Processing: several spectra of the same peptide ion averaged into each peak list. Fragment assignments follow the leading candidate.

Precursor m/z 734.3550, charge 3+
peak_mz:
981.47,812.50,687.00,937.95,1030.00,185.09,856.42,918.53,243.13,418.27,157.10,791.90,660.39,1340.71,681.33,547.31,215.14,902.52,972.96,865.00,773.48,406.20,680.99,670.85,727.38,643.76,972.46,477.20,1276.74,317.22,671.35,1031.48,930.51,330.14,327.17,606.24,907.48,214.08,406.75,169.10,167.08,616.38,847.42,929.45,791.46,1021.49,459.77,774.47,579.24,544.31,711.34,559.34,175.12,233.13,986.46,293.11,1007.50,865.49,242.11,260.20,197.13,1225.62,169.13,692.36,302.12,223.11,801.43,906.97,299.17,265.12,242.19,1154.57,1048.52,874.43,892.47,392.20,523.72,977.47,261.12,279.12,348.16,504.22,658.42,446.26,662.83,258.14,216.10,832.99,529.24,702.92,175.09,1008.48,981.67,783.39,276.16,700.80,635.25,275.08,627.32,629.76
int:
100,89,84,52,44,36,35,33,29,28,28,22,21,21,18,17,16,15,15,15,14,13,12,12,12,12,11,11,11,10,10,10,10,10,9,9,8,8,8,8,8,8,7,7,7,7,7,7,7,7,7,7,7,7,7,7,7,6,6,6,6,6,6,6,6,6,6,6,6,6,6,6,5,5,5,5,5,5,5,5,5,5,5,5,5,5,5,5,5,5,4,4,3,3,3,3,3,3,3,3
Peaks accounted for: 215.14 (a2), 243.13 (b2), 258.14 (y2-H2O), 276.16 (y2), 406.20 (b3), 446.26 (y4), 459.77 (y8 2+), 559.34 (y5), 658.42 (y6), 918.53 (y8)
Suggested sequence: IEYLGGC(+57.02)VN(+0.98)EM(+15.99)PYVLAVEK - 0.90
Molecular formula: C98H153N21O32S2; Intensity explained: 10%; Bonds covered: 7 of 18; Taxon: Escherichia coli; Order not shown by the fragments: I1-E2, L4-M11, P12-Y13, A16-V17, E18-K19

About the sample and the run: The sample analysed here came from Escherichia coli. Fragmentation: HCD.